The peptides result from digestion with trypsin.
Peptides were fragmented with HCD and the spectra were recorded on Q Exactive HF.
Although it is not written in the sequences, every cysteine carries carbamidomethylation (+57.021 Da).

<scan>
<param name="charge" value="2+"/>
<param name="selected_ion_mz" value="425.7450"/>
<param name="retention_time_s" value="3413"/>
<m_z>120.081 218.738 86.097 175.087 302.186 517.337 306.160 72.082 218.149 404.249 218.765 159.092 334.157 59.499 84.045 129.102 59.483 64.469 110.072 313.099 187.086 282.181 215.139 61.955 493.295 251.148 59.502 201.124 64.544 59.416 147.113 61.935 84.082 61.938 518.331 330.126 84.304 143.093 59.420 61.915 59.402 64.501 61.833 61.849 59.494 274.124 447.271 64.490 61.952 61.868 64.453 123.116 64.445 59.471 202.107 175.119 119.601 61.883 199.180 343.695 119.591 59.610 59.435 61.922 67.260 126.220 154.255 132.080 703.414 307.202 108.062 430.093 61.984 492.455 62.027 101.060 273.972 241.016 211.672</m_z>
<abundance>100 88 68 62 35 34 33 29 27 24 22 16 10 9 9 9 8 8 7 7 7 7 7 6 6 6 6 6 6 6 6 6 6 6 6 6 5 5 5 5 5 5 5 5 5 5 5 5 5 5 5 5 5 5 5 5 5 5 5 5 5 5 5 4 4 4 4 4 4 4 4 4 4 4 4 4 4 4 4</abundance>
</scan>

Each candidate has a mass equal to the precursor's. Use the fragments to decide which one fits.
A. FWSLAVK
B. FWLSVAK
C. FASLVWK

B, i.e. FWLSVAK. Matches among the b and y ions: 4 for A, 6 for B and 2 for C.

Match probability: 95%
Matched peaks: 72.082 [imm V] | 84.082 [imm K-NH3] | 86.097 [imm L/I] | 120.081 [imm F] | 129.102 [y1-H2O] | 147.113 [y1] | 159.092 [imm W] | 201.124 [y2-NH3] | 218.149 [y2] | 306.160 [a2] | 334.157 [b2] | 343.695 [y6-NH3^2] | 404.249 [y4] | 517.337 [y5] | 703.414 [y6]